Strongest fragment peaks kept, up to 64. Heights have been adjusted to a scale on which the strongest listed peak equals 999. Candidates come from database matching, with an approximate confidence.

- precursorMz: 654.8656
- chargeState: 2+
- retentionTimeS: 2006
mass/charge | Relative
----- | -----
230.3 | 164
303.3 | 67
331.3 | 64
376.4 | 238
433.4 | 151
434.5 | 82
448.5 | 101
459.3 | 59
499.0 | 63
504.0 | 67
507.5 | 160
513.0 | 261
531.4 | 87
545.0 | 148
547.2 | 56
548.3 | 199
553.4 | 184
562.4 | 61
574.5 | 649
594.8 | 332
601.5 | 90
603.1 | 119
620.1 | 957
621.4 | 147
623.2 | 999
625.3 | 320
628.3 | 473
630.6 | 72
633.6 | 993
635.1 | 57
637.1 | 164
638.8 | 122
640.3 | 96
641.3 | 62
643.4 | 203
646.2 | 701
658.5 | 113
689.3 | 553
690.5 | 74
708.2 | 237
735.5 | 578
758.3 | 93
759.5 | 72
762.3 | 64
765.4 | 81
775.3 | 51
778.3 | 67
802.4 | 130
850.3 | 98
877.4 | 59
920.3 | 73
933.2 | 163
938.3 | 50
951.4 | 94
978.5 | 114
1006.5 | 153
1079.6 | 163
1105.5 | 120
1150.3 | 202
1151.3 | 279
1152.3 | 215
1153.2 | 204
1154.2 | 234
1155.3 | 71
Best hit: [TMT6plex]-TQDDLMK[TMT6plex], 99%
Mods: a TMT 6/10/11-plex tag on the N-terminus and a TMT 6/10/11-plex tag on K7; Chemical formula: C50[13C]8H99N11[15N]2O18S; Calculated monoisotopic mass: 1307.7161 Da; Precursor error: +0.4 ppm; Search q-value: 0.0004; Order not fixed by the main ion series: none
Peaks accounted for: a1+ 303.3, b1+ 331.3, y1+ 376.4, b2+ 459.3, y2+ 507.5, b3+ 574.5, y3+ 620.1, parent-H2O++ 646.2, b4+ 689.3, b4+ M+1 690.5, y4+ 735.5, b5+ 802.4, y5+ 850.3, y6+ 978.5

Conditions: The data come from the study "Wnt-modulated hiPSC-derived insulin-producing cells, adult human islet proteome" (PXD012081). The sample comes from Homo sapiens. Recorded for this sample: run type: fraction series; material: hiPSC-derived pancreatic endocrine cells and adult pancreatic islets (mixed in TMT pool); extract: basic pH reversed-phase peptide fraction. Protein cleavage by trypsin. Mass spectrometer: Orbitrap Fusion. Fragmentation method: CID. Low-resolution MS/MS; allow 0.5 m/z on fragment masses.